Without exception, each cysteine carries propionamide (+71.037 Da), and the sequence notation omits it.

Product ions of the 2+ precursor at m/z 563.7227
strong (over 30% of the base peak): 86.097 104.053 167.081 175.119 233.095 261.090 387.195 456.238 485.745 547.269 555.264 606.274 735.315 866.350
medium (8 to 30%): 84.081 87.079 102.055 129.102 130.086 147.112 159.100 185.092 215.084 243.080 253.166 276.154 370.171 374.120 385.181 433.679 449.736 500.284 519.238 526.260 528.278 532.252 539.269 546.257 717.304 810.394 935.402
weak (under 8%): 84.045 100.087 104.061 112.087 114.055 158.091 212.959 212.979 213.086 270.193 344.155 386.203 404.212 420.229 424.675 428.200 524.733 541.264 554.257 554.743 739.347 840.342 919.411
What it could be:
1. EMMESDQEK: confident
Elemental formula: C43H71N11O20S2
Matched intensity: 41%
Bond coverage: 7 of 8
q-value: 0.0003
Source protein: Serine beta-lactamase-like protein LACTB, mitochondrial (LACTB, P83095)
Position in protein: 246-254
Neutral mass: 1125.431 Da
Order not fixed by the main ion series: E1-M2
Fragment matches: imm(E-H2O) = 84.045; imm(K-NH3) = 84.081; a1 = 102.055; imm(M) = 104.053; y1-H2O = 129.102; y1-NH3 = 130.086; y1 = 147.112; a2 = 233.095; b2-H2O = 243.080; b2 = 261.090; y2 = 276.154; b3-H2O = 374.120; y3-H2O = 386.203; y3 = 404.212; y7-H2O^2+ = 424.675; y7^2+ = 433.679; y4 = 519.238; y5 = 606.274; y6-H2O = 717.304; y6 = 735.315; y7 = 866.350

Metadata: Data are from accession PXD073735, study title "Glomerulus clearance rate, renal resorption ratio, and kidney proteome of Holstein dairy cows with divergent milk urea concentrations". Sampled organism(s): Bos taurus. Sample conditions: strain: German Holstein; material: kidney cortex and medulla; medium: total mixed ration, 15% crude protein. Digestion was done with trypsin. MS/MS acquired on Q Exactive HF.